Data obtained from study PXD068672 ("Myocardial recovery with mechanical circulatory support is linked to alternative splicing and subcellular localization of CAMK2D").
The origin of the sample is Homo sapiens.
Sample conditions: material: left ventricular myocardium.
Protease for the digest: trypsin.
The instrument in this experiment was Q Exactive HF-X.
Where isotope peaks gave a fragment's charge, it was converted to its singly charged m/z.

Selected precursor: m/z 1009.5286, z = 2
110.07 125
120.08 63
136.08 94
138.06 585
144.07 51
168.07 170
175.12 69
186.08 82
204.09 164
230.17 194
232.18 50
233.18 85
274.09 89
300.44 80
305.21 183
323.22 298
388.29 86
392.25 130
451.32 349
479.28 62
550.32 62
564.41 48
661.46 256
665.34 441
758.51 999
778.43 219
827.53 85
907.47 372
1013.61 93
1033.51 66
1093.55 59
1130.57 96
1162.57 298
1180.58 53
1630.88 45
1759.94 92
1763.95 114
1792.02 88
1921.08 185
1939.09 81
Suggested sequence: [TMTpro]-SSADLEWS[Phospho]PPLK[TMTpro] (99%)
Molecular formula: C76[13C]14H143N16[15N]4O29P
Bonds covered: 11 of 11
From protein: Titin (TTN, Q8WZ42)
Neutral mass: 2017.043 Da
Peak assignments: cleaved tag = 305.21, b1 = 392.25, y1 = 451.32, b2 = 479.28, b3 = 550.32, y2 = 564.41, y3 = 661.46, b4 = 665.34, y4 = 758.51, b5 = 778.43, y5-H3PO4 = 827.53, b6 = 907.47, y6-H3PO4 = 1013.61, b7 = 1093.55, b8-H3PO4 = 1162.57